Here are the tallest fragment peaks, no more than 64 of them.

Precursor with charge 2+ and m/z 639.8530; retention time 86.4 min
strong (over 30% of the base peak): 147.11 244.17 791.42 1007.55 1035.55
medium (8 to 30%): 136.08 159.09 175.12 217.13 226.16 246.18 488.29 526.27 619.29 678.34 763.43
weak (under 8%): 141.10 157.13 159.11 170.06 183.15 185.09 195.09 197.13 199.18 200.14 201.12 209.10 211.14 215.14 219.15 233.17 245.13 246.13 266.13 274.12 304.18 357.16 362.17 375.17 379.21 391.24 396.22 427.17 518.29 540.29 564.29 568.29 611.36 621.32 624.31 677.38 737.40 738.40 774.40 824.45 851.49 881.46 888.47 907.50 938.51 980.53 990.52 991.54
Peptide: RFPGYGLPFPK
Probability correct: 99%
Also possible: none found
Formula: C64H91N15O13
Monoisotopic mass: 1277.6921 Da
Precursor error: -0.5 ppm
Matched intensity: 65%
Bonds covered: 7 of 10
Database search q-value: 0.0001
Measured neutral mass: 1277.691 Da
Stretches of unproven order: R1-F2, P3-Y5
Peak labels: 136.08 = Y immonium, 147.11 = y(1), 183.15 = int LP-28, 211.14 = int LP, 217.13 = int FP-28, 226.16 = y(2)-18, 244.17 = y(2), 245.13 = int FP, 304.18 = b(2), 375.17 = int PGYG, 391.24 = y(3), 396.22 = b(7)(2+), 488.29 = y(4), 621.32 = b(5), 678.34 = b(6), 763.43 = a(7), 774.40 = b(7)-17, 791.42 = b(7), 888.47 = b(8), 1007.55 = a(9), 1035.55 = b(9)

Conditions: Sample from Bombyx mori. Conditions of this sample: material: whole animal; time: egg, freshly laid (white); stage: egg. Digestion: trypsin. These are HCD spectra acquired on Orbitrap Exploris 480.